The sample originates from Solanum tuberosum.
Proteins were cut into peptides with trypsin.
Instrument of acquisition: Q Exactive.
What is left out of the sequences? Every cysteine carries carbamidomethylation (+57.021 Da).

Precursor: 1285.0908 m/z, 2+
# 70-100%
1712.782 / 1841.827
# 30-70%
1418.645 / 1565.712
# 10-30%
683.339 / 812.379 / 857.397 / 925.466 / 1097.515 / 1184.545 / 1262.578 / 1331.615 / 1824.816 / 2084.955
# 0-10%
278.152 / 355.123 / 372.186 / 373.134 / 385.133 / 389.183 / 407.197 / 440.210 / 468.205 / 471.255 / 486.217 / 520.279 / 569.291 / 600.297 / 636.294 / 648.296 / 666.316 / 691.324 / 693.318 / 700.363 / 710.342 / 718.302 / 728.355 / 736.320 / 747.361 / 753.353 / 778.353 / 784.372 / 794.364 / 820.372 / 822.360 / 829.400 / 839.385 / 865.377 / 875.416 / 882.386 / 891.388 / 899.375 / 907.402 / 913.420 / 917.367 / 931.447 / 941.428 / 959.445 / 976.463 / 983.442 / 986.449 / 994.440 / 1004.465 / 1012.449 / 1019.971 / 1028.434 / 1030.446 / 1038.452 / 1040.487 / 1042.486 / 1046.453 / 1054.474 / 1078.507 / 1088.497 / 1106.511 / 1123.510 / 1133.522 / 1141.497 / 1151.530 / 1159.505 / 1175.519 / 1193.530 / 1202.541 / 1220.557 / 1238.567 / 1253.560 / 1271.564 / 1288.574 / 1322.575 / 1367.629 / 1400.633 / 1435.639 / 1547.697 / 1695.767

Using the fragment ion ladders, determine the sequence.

Precursor m/z 1285.0908, charge 2+, neutral mass 2568.167 Da.

y ladder, starting at 19.018 for water plus a proton, read from the C-terminus:
y2 278.152: +259.134 = a gap consistent with K + M
y3 407.197: +129.045 = E
y4 520.279: +113.082 = L/I
y5 683.339: +163.060 = Y
y6 812.379: +129.040 = E
y7 925.466: +113.087 = L/I
y8 1040.487: +115.021 = D
y9 1097.515: +57.028 = G
y10 1184.545: +87.030 = S
y11 1331.615: +147.070 = F
y12 1418.645: +87.030 = S
y13 1565.712: +147.067 = F
y14 1712.782: +147.070 = F
y15 1841.827: +129.045 = E
Gap between the last y ion and the whole peptide (MH+): 727.35 = an unresolved gap

With a proton (1.007) as the starting point, the b ladder from the N-terminus reads:
b? 373.134: +372.127 = an unresolved gap
b? 486.217: +113.083 = L/I
b? 728.355: +242.138 = a gap consistent with E + L/I, or K + N
b? 857.397: +129.042 = E
b? 1004.465: +147.068 = F
b? 1151.530: +147.065 = F
b? 1238.567: +87.037 = S

From these steps alone: (372.127 Da)L(242.138 Da)EFFSFSGDLEYLE(259.134 Da). Any L could be I.

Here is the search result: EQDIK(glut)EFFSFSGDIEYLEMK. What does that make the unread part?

- EQD: calculated 372.128, observed 372.127
- K(glut): calculated 242.127, observed 242.138
- MK: calculated 259.135, observed 259.134
Calculated mass 2568.162 Da; observed 2568.167 Da.

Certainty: 90%
Assigned peaks: 278.152: y2; 355.123: b3-H2O; 373.134: b3; 389.183: y3-H2O; 407.197: y3; 468.205: b4-H2O; 486.217: b4; 520.279: y4; 666.316: y11^2; 683.339: y5; 693.318: b10^2; 710.342: b5-H2O; 728.355: b5; 794.364: y6-H2O; 812.379: y6; 839.385: b6-H2O; 857.397: b6; 925.466: y7; 976.463: a7; 986.449: b7-H2O; 1004.465: b7; 1040.487: y8; 1042.486: y16^2; 1097.515: y9; 1133.522: b8-H2O; 1151.530: b8; 1184.545: y10; 1220.557: y19^2; 1238.567: b9; 1331.615: y11; 1367.629: b10-H2O; 1400.633: y12-H2O; 1418.645: y12; 1547.697: y13-H2O; 1565.712: y13; 1695.767: y14-NH3; 1712.782: y14; 1824.816: y15-NH3; 1841.827: y15